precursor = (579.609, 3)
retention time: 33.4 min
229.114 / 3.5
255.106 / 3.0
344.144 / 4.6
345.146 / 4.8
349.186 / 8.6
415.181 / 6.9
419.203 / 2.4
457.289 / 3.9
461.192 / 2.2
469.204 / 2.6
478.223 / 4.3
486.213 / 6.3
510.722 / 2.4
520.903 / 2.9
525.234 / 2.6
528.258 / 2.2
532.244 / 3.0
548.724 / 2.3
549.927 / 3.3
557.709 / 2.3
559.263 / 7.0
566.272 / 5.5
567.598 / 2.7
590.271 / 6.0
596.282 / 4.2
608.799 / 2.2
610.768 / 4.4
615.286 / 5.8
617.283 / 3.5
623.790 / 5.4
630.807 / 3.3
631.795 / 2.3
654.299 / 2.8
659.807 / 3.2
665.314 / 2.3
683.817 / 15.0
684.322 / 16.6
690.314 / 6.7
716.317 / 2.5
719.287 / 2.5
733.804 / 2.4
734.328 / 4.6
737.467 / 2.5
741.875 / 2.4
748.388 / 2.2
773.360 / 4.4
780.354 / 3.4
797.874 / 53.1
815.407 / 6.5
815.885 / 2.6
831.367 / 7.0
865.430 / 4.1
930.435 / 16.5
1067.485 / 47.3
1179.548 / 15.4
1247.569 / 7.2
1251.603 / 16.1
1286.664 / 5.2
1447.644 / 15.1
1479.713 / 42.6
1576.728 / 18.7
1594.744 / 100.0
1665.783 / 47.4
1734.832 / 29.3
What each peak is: 349.186 y3 +MAK, 478.223 y4 +E, 615.286 y5 +H, 815.407 y7 +TV, 930.435 y8 +D, 1067.485 y9 +H, 1251.603 y11 +AI, 683.817 y12^2 +D, 1479.713 y13 +L, 1594.744 y14 +D, 797.874 y14^2, 1665.783 y15 +A, 486.213 b5, 525.234 y9-H2O^2, 1576.728 y14-H2O, 344.144 internal DLD, 415.181 internal ADLD, 684.322 y12^2+i
Candidate peptides:
1. AADLDAIHDTVHEMAK (confidence 99%)
PTMs: none | Theoretical neutral mass: 1735.8199 Da | Intensity explained: 66% | Cleavages seen: 11 of 15 | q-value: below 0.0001 | Residues the ladder does not order: A6-I7, T10-V11, M14-K16

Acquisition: The sample was digested using trypsin.